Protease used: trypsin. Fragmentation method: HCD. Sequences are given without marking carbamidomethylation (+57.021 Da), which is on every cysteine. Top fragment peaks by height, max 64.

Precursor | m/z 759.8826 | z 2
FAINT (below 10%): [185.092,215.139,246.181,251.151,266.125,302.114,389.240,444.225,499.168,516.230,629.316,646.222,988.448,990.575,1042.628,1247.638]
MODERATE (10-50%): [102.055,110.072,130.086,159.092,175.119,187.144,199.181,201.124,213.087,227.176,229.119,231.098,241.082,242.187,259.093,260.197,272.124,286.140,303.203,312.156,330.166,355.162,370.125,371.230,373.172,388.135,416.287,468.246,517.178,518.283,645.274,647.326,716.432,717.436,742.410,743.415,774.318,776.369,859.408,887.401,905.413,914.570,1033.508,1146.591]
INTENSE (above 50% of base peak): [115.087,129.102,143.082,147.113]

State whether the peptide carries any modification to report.
Yes, specifically carbamylation on the N-terminus.

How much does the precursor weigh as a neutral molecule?
The value is 1517.751 Da, the product of (m/z − 1.00728) and 2.

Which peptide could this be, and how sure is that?
- [+43.0058]-VETLKEEEEELK (confidence 99%)

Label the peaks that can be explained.
ion	m/z
immonium E	102.055
a1	115.087
y1-H2O	129.102
y1-NH3	130.086
b1	143.082
y1	147.113
internal TL-CO	187.144
internal ET-H2O	213.087
internal TL	215.139
internal ET	231.098
internal EE-H2O	241.082
y2-H2O	242.187
internal EE	259.093
y2	260.197
b2	272.124
b3-H2O	355.162
internal EEE-H2O	370.125
y3-H2O	371.230
b3	373.172
internal EEE	388.135
y3	389.240
b4-H2O	468.246
internal KEEE	516.230
internal EEEE	517.178
y4	518.283
y5-H2O	629.316
y5	647.326
y6	776.369
y7-H2O	887.401
y7	905.413
y8	1033.508
y9	1146.591
y10	1247.638

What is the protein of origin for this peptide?
Bargin (BARGIN, Q6ZT62), residues 196 to 207; the same sequence is also encoded elsewhere (other genes: 1).